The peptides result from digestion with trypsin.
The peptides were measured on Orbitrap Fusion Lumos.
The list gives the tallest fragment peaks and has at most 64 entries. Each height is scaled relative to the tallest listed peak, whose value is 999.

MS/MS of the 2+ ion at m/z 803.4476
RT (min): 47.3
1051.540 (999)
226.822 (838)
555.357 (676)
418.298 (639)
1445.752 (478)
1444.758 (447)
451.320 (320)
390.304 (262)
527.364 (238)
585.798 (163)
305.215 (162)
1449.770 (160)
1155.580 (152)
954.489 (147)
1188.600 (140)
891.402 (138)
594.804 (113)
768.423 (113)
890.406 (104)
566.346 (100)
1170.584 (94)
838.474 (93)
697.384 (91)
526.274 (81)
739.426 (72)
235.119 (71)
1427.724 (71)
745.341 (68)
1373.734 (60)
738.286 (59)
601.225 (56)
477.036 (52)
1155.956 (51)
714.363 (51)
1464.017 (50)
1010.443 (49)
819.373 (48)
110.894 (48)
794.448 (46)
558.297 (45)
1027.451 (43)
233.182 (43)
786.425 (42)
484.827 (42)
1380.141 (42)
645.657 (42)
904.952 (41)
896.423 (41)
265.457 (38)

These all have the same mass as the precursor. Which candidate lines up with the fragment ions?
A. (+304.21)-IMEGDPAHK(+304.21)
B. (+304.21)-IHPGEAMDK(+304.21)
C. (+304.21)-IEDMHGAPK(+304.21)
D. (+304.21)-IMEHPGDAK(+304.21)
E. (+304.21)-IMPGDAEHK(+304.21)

(+304.21)-IHPGEAMDK(+304.21) (B). b and y ions that find a matching peak: 5 for A, 13 for B, 5 for C, 5 for D and 5 for E.

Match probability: 99%
Marked peaks: 235.119 internal HP, 305.215 intact tag, 390.304 a1, 418.298 b1, 451.320 y1, 526.274 y7(2+), 527.364 a2, 555.357 b2, 566.346 y2, 585.798 y8-H2O(2+), 594.804 y8(2+), 601.225 internal PGEAMD, 697.384 y3, 768.423 y4, 794.448 parent-H2O(2+), 838.474 b5, 954.489 y6, 1051.540 y7, 1155.580 b8, 1170.584 y8-H2O, 1188.600 y8